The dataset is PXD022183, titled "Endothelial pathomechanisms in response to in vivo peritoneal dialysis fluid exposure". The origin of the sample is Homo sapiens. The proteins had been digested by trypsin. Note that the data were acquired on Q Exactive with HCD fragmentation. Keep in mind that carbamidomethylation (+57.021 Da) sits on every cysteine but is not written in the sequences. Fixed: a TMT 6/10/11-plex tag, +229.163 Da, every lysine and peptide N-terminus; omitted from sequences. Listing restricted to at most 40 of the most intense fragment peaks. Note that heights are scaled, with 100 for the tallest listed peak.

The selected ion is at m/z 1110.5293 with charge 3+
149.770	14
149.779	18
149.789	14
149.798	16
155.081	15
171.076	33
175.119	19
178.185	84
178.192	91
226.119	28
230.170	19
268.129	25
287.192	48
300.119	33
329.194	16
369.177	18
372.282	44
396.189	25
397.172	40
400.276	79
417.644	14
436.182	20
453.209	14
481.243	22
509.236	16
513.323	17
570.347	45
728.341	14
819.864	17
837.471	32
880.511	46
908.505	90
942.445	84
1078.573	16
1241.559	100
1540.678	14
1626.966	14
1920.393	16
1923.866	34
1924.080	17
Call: GLP(ox)GPP(ox)GAP(ox)GPQGFQGPP(ox)GEP(ox)GEPGASGPM(ox)GPR
Certainty: 25%
Also possible: GLP(ox)GP(ox)PGAP(ox)GPQGFQGPP(ox)GEP(ox)GEP(ox)GASGPMGPR (10%)
Interpreted peaks under the best match: 175.119 -> y1 | 329.194 -> y3 | 942.445 -> y10 | 1241.559 -> y13 | 1540.678 -> y16 | 287.192 -> b1 | 400.276 -> b2 | 513.323 -> b3 | 570.347 -> b4 | 837.471 -> b7 | 908.505 -> b8 | 1078.573 -> b10 | 372.282 -> a2 | 880.511 -> a8 | 155.081 -> GP internal | 171.076 -> P(ox)G internal | 226.119 -> PQ internal | 268.129 -> P(ox)GP internal | 300.119 -> P(ox)GE internal | 396.189 -> P(ox)GPQ internal | 397.172 -> PP(ox)GE internal | 453.209 -> P(ox)GPQG internal | 509.236 -> P(ox)GPP(ox)GA internal | 230.170 -> intact tag